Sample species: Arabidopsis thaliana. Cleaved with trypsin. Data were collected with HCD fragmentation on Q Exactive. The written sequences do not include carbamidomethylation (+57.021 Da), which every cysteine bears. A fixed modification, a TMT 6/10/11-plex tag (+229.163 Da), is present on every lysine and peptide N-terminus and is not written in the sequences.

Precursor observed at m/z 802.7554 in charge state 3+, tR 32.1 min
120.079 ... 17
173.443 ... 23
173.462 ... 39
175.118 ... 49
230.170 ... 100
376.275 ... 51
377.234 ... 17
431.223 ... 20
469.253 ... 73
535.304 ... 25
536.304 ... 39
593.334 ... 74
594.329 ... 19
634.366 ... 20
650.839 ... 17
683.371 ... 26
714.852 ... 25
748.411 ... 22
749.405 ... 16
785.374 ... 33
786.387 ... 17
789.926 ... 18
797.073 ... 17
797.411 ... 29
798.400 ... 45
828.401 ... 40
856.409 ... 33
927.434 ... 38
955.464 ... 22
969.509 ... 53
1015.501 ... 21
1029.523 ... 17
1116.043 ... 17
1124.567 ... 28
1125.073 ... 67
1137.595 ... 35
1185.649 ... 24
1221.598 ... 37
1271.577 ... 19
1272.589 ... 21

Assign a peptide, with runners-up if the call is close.
FASVNTQEDKPFDFFR
Posterior probability: 0.99

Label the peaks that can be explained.
Imm-F: 120.079
y1: 175.118
cleaved tag: 230.170
b1: 377.234
y3: 469.253
b3: 535.304
y7++: 593.334
b4: 634.366
y8++: 650.839
b5: 748.411
b10++: 789.926
p-NH3+++: 797.073
p-NH3+++ iso1: 797.411
y6: 828.401
b13++: 969.509
y15++: 1015.501
y7: 1185.649
b9: 1221.598

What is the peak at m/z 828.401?
m/z 828.401 is assigned as y6, that is, the last 6 residues (PFDFFR), charge 1+.

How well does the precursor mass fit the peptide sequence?
The computed m/z is 802.7547; the error is therefore +0.9 ppm.